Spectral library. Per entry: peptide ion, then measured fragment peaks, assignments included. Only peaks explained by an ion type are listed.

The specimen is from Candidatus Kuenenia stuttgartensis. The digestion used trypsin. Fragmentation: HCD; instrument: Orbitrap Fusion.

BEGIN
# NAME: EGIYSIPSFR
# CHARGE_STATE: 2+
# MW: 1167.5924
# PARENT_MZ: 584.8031
    [120.082 198] imm(F)
    [136.077 3484] imm(Y)
    [159.077 124] a2
    [169.062 660] b2-H2O
    [175.120 662] y1
    [185.093 101] internal PS
    [187.072 2128] b2
    [223.109 220] internal YS-CO
    [233.093 803] internal YS-H2O
    [235.109 172] internal SF
    [249.161 322] internal IY-CO
    [251.104 419] internal YS
    [272.162 385] a3
    [277.156 109] internal IY
    [282.146 431] b3-H2O
    [300.157 1113] b3
    [305.163 176] y2-NH3
    [314.152 111] internal PSF-H2O
    [322.189 186] y2
    [332.162 111] internal PSF
    [346.178 388] internal IYS-H2O
    [364.189 154] internal IYS
    [392.195 133] y3-NH3
    [409.222 306] y3
    [445.210 275] b4-H2O
    [488.264 240] y4-H2O
    [489.248 1288] y4-NH3
    [506.275 10000] y4
    [532.243 488] b5-H2O
    [602.333 129] y5-NH3
    [619.360 2339] y5
    [688.382 227] y6-H2O
    [706.392 7056] y6
    [851.446 340] y7-H2O
    [852.435 102] y7-NH3
    [869.456 8350] y7
    [982.541 297] y8
    [1039.563 216] y9
END
Conf.: near certain

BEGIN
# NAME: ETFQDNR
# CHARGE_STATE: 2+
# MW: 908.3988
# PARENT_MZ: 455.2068
    [120.081 10000] imm(F)
    [175.120 1366] y1
    [203.104 1098] a2
    [213.088 1466] b2-H2O
    [272.137 1124] y2-NH3
    [276.136 854] internal FQ
    [289.163 7734] y2
    [404.191 3918] y3
    [515.224 4224] y4-NH3
    [532.250 5625] y4
    [662.293 1095] y5-NH3
    [679.319 4500] y5
END
Conf.: near certain